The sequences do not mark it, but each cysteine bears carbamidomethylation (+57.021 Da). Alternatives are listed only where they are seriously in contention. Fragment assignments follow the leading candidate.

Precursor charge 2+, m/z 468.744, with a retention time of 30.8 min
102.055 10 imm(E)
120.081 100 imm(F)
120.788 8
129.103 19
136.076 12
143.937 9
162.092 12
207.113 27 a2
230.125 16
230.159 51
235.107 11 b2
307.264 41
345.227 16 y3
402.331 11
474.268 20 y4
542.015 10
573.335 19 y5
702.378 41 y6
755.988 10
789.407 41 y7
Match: FSEVEAVR (very strong)
Modified residues: none
Elemental formula: C41H65N11O14
Calculated mass: 935.4712 Da
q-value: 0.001
Neutral mass: 935.473 Da
Order not fixed by the main ion series: A6-R8

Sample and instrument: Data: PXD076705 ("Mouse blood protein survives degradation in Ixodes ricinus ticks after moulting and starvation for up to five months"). Organism of origin: Ixodes ricinus. Sample details: material: whole tick protein extract (pooled ticks). Enzyme used for proteolysis: trypsin. Spectra were recorded on Q Exactive HF using HCD fragmentation.